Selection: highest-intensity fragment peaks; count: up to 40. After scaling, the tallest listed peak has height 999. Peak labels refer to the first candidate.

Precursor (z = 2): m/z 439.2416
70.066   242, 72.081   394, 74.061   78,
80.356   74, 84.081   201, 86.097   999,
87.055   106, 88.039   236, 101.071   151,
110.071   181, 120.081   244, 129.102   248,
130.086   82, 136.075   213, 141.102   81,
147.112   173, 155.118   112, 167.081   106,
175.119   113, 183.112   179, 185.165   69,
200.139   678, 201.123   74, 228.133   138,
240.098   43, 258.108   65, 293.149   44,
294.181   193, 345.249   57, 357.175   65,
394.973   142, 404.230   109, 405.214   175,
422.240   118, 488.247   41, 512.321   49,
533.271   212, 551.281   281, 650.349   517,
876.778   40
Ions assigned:
y1	147.112
y2	294.181
y3	422.240
y4	551.281
y5	650.349
b2	228.133
y1-H2O	129.102
y1-NH3	130.086
y3-H2O	404.230
y3-NH3	405.214
y4-H2O	533.271
a1	87.055
a2	200.139
internal-EQ-H2O	240.098
internal-EQ	258.108
internal-VEQ	357.175
imm(V)	72.081
imm(K-NH3)	84.081
imm(L/I)	86.097
imm(Q)	101.071
imm(F)	120.081
Suggested sequence: NLVEQFK (0.99)
PTMs: none
Precursor error: -2.1 ppm
Share of listed intensity explained: 71%
Cleavages seen: 5 of 6
From protein: Putative programmed cell death 6-interacting protein (A0A3Q0KIV9)
Position in protein: 286-292
Protein's organism: Schistosoma mansoni
Observed mass: 876.469 Da

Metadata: The sample was prepared from Schistosoma mansoni. The sample: material: esophageal fragment of adult worm; time: adult, 45 days after mouse infection. Enzymatic digestion was performed using trypsin. Acquired on Q Exactive HF.